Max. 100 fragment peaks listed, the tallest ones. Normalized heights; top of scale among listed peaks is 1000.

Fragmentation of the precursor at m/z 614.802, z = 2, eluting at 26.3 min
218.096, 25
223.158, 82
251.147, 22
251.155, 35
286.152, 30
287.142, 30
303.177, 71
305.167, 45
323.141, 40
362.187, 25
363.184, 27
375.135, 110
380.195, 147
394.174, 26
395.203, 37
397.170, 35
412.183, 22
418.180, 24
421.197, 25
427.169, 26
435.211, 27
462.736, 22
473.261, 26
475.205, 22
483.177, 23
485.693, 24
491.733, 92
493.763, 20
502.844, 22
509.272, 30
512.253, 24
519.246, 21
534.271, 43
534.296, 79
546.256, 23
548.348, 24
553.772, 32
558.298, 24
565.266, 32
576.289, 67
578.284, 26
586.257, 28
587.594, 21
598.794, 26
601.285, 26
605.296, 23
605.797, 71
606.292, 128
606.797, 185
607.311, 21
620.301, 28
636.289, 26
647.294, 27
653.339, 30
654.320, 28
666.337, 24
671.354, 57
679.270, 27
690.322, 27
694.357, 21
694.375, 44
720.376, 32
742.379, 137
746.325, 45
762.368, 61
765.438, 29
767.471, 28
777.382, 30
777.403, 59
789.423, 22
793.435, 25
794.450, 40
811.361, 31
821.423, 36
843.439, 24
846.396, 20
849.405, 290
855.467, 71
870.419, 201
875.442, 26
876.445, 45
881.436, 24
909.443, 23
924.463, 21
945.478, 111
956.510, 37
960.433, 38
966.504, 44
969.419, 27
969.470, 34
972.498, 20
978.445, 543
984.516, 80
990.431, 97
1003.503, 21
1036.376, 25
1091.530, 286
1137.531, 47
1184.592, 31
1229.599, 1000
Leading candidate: HLESWC(+71.04)VQR
Est. probability: 99%
Modified residues: propionamide on C6
Elemental formula: C53H81N17O15S
Calculated mass: 1227.5819 Da
Bonds covered: 6 of 8
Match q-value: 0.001
From protein: NADH dehydrogenase [ubiquinone] 1 beta subcomplex subunit 9 (NDUFB9, Q9Y6M9)
Protein's organism: Homo sapiens
Precursor neutral mass: 1227.589 Da
Fragment assignments: y2 303.177, y4 576.289, y5 762.368, y6 849.405, y7 978.445, y8 1091.530, b2 251.147, b3 380.195, y2-17 286.152, y7-18 960.433, b3-18 362.187, a2 223.158, prec-18^2 605.797, prec-17^2 606.292, prec-17^2+i 606.797

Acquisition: Sample from Homo sapiens. Sample details: material: cerebral cortex; clinical group: chronic traumatic encephalopathy; extract: sarkosyl-insoluble fraction. Enzyme: trypsin. The peptides were measured on timsTOF Pro.